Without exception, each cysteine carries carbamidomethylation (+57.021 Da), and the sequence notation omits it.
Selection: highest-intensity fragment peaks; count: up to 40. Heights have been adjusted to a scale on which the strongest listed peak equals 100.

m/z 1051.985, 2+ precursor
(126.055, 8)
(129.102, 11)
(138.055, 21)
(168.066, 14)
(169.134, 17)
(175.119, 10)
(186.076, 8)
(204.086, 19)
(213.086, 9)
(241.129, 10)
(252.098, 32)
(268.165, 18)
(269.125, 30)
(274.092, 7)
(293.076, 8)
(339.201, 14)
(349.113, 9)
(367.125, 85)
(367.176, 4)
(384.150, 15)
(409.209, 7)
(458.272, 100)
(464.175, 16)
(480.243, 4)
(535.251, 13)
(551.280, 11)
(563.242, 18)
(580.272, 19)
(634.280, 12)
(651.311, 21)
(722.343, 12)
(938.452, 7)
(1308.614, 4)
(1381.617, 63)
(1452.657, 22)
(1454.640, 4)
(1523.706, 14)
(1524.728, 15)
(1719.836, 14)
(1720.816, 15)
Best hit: no confident match

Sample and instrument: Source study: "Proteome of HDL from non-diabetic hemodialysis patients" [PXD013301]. The sample analysed here came from Homo sapiens. Sample conditions: material: HDL from plasma; clinical group: hemodialysis, non-diabetic. Digested with trypsin. The spectra were recorded on Q Exactive.